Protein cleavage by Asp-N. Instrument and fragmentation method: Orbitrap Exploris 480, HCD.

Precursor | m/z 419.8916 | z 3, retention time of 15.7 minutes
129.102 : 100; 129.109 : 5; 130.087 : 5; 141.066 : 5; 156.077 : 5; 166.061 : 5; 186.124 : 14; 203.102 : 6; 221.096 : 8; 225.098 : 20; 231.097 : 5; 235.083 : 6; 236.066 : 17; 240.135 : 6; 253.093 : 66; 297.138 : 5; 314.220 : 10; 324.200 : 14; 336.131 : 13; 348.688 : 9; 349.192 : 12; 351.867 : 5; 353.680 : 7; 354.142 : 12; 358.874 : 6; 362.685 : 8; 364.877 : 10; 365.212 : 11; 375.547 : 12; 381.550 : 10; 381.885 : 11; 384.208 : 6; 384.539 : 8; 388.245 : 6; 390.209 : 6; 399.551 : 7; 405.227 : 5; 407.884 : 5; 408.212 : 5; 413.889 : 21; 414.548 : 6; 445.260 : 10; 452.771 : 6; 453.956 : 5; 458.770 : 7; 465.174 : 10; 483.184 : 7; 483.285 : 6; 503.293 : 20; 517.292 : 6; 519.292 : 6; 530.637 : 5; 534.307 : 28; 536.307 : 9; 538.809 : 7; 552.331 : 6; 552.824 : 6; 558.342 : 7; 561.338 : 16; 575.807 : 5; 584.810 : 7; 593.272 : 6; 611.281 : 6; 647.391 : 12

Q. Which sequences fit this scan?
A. DHTEKLGKKMA
Posterior probability: 0.99

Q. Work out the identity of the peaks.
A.
221.10 → y_2
349.19 → y_3
534.31 → y_5
647.39 → y_6
324.20 → y_6++
388.25 → y_7++
452.77 → y_8++
503.29 → y_9++
381.55 → y_10+++
253.09 → b_2
354.14 → b_3
483.18 → b_4
611.28 → b_5
362.69 → b_6++
519.29 → b_9++
584.81 → b_10++
235.08 → b_2-H2O
336.13 → b_3-H2O
465.17 → b_4-H2O
593.27 → b_5-H2O
297.14 → b_5-H2O++
353.68 → b_6-H2O++
575.81 → b_10-H2O++
225.10 → a_2
413.89 → precursor-H2O+++
186.12 → int. GK
203.10 → int. TE-CO
231.10 → int. TE
314.22 → int. GKK
445.26 → int. GKKM
381.89 → y_10+++ isotope